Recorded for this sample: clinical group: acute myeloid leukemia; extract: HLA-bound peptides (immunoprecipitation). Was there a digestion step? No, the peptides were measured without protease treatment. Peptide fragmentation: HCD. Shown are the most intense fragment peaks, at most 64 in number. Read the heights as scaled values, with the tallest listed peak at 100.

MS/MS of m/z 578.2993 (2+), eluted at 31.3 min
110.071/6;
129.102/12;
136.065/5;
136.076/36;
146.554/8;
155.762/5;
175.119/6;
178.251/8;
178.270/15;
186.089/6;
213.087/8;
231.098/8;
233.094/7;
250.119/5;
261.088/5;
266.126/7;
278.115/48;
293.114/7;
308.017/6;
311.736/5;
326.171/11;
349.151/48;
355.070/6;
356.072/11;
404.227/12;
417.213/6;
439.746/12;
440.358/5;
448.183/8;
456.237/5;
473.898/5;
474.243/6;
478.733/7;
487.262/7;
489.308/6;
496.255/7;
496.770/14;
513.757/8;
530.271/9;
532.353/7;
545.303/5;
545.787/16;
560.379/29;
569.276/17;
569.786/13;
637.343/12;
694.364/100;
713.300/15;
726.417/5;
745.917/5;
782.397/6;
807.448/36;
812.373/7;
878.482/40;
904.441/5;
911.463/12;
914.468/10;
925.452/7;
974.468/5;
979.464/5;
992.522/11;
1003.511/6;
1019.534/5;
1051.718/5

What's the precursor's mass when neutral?
1154.584 Da, calculated as (m/z − 1.00728) × 2.

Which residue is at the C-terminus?
Arginine, symbol R.

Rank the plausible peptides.
YNAIGGKYNR
Est. probability: 99%

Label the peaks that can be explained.
136.076 -> immonium Y, 175.119 -> y1, 186.089 -> internal NA, 250.119 -> a2, 261.088 -> b2-NH3, 278.115 -> b2, 349.151 -> b3, 404.227 -> y7^2, 439.746 -> y8^2, 496.770 -> y9^2, 569.786 -> p-NH3^2, 637.343 -> y5, 694.364 -> y6, 807.448 -> y7, 878.482 -> y8, 992.522 -> y9

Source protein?
Farnesyl pyrophosphate synthase (FDPS, P14324), residues 117 to 126.

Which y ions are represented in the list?
y1, y5, y6, y7, y8 and y9.

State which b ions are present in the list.
b2 and b3.

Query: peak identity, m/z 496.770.
Ion: y9^2. m/z: 496.770. Corresponds to the last 9 residues (NAIGGKYNR), charge 2+.